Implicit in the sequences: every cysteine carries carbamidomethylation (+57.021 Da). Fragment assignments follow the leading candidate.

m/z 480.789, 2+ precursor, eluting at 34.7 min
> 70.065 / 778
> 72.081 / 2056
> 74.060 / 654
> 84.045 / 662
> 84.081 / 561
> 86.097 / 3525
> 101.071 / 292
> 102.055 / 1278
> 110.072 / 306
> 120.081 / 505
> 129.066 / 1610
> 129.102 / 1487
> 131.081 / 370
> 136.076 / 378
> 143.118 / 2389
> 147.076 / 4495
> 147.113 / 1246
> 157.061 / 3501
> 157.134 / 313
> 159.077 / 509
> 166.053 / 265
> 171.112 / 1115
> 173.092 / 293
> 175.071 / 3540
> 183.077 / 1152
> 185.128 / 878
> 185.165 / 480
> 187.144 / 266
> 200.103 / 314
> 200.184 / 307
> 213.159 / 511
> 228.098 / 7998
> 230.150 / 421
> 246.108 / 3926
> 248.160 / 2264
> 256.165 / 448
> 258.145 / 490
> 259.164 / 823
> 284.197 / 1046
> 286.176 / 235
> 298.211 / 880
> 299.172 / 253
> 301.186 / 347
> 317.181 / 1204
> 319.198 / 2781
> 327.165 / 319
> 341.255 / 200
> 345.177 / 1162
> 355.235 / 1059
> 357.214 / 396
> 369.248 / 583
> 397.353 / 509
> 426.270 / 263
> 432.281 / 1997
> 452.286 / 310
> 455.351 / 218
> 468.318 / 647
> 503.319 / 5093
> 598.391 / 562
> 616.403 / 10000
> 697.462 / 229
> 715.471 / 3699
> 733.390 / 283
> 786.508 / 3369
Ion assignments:
147.113 y_1
248.160 y_2
319.198 y_3
432.281 y_4
503.319 y_5
616.403 y_6
715.471 y_7
786.508 y_8
175.071 b_2
246.108 b_3
345.177 b_4
129.102 y_1-H2O
230.150 y_2-H2O
301.186 y_3-H2O
598.391 y_6-H2O
697.462 y_7-H2O
157.061 b_2-H2O
228.098 b_3-H2O
327.165 b_4-H2O
147.076 a_2
317.181 a_4
131.081 int SA-CO
143.118 int AV-CO
157.134 int LA-CO
159.077 int SA
171.112 int AV
173.092 int AT
185.128 int LA
185.165 int VL-CO
213.159 int VL
256.165 int ALA
258.145 int SAV
284.197 int AVL
286.176 int LAT
298.211 int LAL
355.235 int AVLA
357.214 int ALAT
369.248 int LALA
72.081 immonium V
74.060 immonium T
84.081 immonium K-NH3
86.097 immonium L/I
Likeliest peptide: SSAVLALATK
Probability correct: 99%
Modified residues: none; Chemical formula: C42H77N11O14; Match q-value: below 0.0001; Protein match: Glycerophosphodiester phosphodiesterase GDE1 (SMACR_02434, A0A8S8ZNP5); Residues: 463-472; Species: Sordaria macrospora; Observed mass: 959.563 Da; Order not fixed by the main ion series: none

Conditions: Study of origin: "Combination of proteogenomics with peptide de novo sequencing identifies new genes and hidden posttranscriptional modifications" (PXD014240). The sample under study is from Sordaria macrospora. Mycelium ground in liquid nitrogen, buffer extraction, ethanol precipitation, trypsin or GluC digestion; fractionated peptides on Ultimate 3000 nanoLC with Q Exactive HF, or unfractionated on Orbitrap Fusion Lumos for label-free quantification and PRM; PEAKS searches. Experimental condition: strain: R19027 (wild type); genotype: wild type; genome: PRJNA391581; material: mycelium; time: 7 days; medium: BMM liquid medium; method: trypsin digestion, pH 8. Proteolytic enzyme: trypsin.